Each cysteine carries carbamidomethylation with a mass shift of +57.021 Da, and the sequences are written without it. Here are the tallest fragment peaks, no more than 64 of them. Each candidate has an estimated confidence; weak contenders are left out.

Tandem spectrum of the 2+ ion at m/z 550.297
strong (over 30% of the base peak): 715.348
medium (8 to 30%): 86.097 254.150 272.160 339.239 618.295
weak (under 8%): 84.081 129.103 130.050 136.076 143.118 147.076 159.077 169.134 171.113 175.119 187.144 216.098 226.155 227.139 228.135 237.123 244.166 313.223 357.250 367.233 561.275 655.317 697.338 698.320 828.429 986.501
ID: LGTIPGGGGSQR - 99%
PTMs: none
Elemental formula: C45H78N16O16
Monoisotopic mass: 1098.5782 Da
Matched intensity: 78%
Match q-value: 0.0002
Neutral mass: 1098.579 Da
Peaks accounted for:
mz,ion
175.119,y1
561.275,y6
618.295,y7
715.348,y8
828.429,y9
986.501,y11
171.113,b2
272.160,b3
697.338,y8-H2O
698.320,y8-NH3
254.150,b3-H2O
367.233,b4-H2O
143.118,a2
244.166,a3
159.077,int(GT)
216.098,int(SQ)
86.097,immonium L/I

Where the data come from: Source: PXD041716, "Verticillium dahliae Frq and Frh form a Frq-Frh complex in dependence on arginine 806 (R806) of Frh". Material from Verticillium dahliae JR2 was analysed. The sample: strain: JR2; material: mycelium; medium: simulated xylem medium; time: 2 days; extract: GFP pull-down eluate. The protease here was trypsin. Instrument of acquisition: Q Exactive HF. Fragment peaks have been charge-reduced to 1+ wherever their charge could be determined.